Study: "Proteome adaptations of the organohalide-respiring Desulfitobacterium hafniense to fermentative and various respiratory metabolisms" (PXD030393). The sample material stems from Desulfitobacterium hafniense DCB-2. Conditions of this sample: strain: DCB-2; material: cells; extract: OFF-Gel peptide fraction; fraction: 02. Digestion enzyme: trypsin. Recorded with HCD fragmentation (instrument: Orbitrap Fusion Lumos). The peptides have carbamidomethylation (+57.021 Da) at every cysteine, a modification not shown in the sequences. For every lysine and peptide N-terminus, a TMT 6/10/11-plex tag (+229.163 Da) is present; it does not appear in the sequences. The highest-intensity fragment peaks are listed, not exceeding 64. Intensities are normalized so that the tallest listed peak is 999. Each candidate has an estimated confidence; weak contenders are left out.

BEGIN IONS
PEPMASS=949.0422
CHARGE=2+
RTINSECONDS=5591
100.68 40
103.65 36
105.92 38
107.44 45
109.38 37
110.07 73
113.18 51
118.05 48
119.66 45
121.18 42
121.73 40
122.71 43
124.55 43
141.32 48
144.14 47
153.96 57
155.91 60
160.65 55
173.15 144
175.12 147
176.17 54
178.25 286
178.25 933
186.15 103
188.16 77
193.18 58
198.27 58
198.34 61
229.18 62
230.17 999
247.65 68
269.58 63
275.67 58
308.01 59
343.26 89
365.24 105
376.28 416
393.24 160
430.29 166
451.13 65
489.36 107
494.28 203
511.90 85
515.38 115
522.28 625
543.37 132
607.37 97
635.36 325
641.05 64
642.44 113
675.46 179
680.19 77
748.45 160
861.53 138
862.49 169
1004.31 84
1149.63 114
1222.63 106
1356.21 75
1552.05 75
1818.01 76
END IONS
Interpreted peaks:
  376.28 y1 +K
  489.36 y2 +L
  675.46 y4 +SV
  861.53 y6 +GE
  1149.63 y9 +NSS
  393.24 b1 +Y
  522.28 b2 +E
  635.36 b3 +I
  748.45 b4 +L
  862.49 b5 +N
  1222.63 b9
  365.24 a1
  494.28 a2
  607.37 a3
  230.17 intact tag
Best match: YEILNSSGESVLK, 0.99
Modifications: only the fixed ones | Calculated mass: 1896.0610 Da | Precursor error: +4.7 ppm | Protein's organism: Desulfitobacterium hafniense